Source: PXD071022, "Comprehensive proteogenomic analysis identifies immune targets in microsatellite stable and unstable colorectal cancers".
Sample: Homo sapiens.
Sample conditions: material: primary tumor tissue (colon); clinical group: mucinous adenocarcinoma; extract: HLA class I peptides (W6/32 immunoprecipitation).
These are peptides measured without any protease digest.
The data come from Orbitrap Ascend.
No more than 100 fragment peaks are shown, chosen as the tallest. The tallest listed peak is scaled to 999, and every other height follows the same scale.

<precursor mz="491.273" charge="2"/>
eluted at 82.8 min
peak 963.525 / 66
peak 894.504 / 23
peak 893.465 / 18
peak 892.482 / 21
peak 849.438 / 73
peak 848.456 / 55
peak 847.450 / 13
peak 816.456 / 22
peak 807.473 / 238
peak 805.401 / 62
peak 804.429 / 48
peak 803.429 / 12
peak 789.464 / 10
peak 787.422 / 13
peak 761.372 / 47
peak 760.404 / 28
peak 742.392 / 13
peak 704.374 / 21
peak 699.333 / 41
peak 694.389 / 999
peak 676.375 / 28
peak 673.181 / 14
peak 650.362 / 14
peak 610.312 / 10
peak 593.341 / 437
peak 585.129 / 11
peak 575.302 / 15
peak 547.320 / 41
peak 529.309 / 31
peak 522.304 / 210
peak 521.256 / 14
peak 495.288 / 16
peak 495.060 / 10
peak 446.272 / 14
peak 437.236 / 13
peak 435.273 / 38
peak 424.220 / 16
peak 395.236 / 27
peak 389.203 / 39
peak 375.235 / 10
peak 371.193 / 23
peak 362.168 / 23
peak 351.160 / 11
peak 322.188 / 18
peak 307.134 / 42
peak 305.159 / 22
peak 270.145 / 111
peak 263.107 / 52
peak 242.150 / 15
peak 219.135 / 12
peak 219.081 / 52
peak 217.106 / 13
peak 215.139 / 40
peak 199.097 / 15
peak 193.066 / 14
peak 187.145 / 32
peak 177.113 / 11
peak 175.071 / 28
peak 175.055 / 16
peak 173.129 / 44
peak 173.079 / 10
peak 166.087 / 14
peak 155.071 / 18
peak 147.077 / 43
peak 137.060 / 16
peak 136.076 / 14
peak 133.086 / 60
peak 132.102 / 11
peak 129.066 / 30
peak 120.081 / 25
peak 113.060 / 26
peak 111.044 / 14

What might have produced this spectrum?
SSITASLRF (0.99)

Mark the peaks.
| m/z | ion |
|---|---|
| 166.087 | y1 +F |
| 322.188 | y2 +R |
| 435.273 | y3 +L |
| 522.304 | y4 +S |
| 593.341 | y5 +A |
| 694.389 | y6 +T |
| 807.473 | y7 +I |
| 894.504 | y8 +S |
| 175.071 | b2 +SS |
| 389.203 | b4 +IT |
| 816.456 | b8 |
| 305.159 | y2-NH3 |
| 676.375 | y6-H2O |
| 789.464 | y7-H2O |
| 395.236 | y7-H2O^2 |
| 270.145 | b3-H2O |
| 371.193 | b4-H2O |
| 147.077 | a2 |
| 187.145 | internal IT-CO |
| 215.139 | internal IT |
| 120.081 | imm F |